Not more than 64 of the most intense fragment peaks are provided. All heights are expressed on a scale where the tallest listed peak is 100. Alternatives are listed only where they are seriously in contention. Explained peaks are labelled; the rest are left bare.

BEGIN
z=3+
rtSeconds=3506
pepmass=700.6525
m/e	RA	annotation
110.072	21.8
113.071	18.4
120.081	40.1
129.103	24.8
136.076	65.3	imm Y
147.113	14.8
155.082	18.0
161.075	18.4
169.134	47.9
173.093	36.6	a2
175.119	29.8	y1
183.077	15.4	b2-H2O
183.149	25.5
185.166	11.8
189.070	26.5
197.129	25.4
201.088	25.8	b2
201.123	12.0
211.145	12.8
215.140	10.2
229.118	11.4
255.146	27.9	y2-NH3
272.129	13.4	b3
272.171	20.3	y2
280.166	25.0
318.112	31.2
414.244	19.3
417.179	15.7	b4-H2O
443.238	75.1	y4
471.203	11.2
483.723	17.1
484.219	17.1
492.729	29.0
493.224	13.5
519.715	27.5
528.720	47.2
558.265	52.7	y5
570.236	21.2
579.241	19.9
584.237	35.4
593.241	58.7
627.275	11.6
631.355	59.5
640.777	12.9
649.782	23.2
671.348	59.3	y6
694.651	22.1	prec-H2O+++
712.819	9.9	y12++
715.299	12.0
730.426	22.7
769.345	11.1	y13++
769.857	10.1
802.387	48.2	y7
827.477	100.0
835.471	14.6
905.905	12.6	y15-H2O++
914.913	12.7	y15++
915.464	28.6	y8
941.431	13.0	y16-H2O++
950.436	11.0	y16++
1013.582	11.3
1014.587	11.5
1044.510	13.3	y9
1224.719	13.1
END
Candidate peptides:
#1 EAAYQIINDELMLDGNPR, carrying a potassium ion in place of a proton (+37.956 Da) at an undetermined site, probable, 90%

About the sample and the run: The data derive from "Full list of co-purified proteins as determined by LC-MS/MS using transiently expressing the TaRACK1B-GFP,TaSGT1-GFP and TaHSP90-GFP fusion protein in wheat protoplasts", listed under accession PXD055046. The specimen is from Triticum aestivum. Recorded for this sample: material: protoplasts; genotype: transient expression of TaSGT1-GFP; treatment: bait TaSGT1-GFP; time: 16 h after transfection; extract: immunoprecipitation eluate. Enzymatic digestion was performed using trypsin. Which fragmentation method? HCD.